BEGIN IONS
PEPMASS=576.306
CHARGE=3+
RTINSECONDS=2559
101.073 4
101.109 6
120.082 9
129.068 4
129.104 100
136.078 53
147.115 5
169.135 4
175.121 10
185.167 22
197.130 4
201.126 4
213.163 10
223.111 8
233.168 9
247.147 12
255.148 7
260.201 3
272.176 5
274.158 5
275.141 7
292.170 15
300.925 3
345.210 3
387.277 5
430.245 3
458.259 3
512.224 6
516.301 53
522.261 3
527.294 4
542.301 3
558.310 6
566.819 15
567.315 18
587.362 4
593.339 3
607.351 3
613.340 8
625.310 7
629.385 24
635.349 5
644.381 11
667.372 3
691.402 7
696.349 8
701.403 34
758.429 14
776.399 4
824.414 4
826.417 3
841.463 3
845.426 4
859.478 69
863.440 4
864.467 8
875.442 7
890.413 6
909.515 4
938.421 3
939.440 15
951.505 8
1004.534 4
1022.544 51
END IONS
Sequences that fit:
  DKINAAYSYGGAELVR: 99%
PTMs: none
Molecular formula: C76H119N21O25
Protein: Regulatory protein MsrR (RAK27_04420, A0AAW9K3S3)
Residues: 117-132
Measured neutral mass: 1725.896 Da
Peak annotations: 175.12 = y1, 387.28 = y3, 587.36 = y5, 644.38 = y6, 701.40 = y7, 864.47 = y8, 951.51 = y9, 542.30 = b5, 613.34 = b6, 776.40 = b7, 863.44 = b8, 845.43 = b8-H2O, 101.11 = imm K, 136.08 = imm Y
Probable second peptide in the scan: VLDQALSM[Oxidation]MK (2+, m/z 576.30): 147.12 = y1, 213.16 = b2, 625.31 = y5, 696.35 = y6, 824.41 = y7, 939.44 = y8

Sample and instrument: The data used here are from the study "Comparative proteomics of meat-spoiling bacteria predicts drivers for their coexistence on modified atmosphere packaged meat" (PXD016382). Peptides were produced with trypsin as the protease. The fragmentation method was HCD, and the measurements were made on Q Exactive HF-X.